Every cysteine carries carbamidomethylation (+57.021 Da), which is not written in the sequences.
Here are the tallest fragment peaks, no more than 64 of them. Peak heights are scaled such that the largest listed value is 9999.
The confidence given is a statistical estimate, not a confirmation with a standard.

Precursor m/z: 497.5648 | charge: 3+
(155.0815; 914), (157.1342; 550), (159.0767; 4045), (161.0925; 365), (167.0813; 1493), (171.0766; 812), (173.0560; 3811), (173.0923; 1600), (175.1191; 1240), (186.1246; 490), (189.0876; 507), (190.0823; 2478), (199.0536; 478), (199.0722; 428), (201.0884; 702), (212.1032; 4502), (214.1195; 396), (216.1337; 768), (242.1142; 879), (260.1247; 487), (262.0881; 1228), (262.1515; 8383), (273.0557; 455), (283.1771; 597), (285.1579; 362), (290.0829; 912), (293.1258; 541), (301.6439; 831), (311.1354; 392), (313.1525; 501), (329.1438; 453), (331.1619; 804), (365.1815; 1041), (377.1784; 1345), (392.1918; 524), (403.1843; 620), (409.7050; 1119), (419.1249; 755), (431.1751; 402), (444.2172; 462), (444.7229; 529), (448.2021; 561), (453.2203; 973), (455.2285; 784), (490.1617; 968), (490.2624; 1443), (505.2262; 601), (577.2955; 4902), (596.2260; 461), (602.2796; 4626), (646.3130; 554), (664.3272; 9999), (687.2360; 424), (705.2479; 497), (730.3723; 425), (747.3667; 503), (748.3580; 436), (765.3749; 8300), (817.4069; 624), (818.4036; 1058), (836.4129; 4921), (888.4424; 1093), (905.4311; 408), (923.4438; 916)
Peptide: CEEAIASKPGKGDE 99%
Mods: only the fixed ones
Precursor mass error: +0.5 ppm
Share of listed intensity explained: 22%
Bonds covered: 9 of 13
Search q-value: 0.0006
Taxon: Bombyx mori
Peak identities: 448.2021 -> y4; 505.2262 -> y5; 602.2796 -> y6; 301.6439 -> y6^2+; 730.3723 -> y7; 817.4069 -> y8; 888.4424 -> y9; 444.7229 -> y9^2+; 290.0829 -> b2; 419.1249 -> b3; 490.1617 -> b4; 431.1751 -> y4-NH3; 293.1258 -> y6-NH3^2+; 577.2955 -> b11-H2O^2+; 262.0881 -> a2; 283.1771 -> int(KPG); 455.2285 -> int(PGKGD)
Probably co-isolated: ASATSSLDSR [z=2] - 159.0767 -> b2; 175.1191 -> y1; 262.1515 -> y2; 331.1619 -> b4; 377.1784 -> y3; 490.2624 -> y4; 664.3272 -> y6; 765.3749 -> y7; 836.4129 -> y8; 923.4438 -> y9

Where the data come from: The origin of the sample is Bombyx mori. The sample: material: whole animal; time: egg, freshly laid (white); stage: egg. Cleaved with trypsin. Spectra were acquired by HCD fragmentation; the instrument was Orbitrap Exploris 480.